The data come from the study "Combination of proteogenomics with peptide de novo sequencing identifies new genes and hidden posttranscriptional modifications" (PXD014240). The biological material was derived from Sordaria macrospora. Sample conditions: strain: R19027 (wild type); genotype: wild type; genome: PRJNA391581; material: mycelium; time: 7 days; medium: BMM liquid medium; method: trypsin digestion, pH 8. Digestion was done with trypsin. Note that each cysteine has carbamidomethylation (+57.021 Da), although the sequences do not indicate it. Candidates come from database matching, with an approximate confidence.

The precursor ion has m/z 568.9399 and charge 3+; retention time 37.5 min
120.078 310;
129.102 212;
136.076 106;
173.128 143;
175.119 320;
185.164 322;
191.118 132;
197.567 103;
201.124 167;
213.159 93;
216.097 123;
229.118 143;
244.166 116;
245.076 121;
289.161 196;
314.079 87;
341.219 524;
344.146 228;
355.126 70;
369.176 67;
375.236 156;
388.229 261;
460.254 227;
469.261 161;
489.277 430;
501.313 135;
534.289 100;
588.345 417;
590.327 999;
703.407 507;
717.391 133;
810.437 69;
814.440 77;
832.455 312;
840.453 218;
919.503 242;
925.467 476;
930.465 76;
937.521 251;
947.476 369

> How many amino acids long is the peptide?
Residue count: 15.

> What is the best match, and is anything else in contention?
IDDASQQDELTNSIR 99%

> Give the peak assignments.
175.12 y_1 | 201.12 a_2 | 216.10 int SQ | 229.12 b_2 | 245.08 int DE | 344.15 b_3 | 375.24 y_3 | 489.28 y_4 | 590.33 y_5 | 703.41 y_6 | 814.44 y_7-H2O | 832.46 y_7 | 930.47 y_8-NH3 | 947.48 y_8

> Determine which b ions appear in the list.
b2 and b3.

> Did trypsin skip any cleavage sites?
There are none.

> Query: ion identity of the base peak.
The ion y_5 gives the peak at m/z 590.327; it corresponds to the last 5 residues (TNSIR), charge 1+.

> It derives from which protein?
Chromosome disjunction protein 3 (SMACR_02796, A0A8S9A0Y7), residues 644 to 658.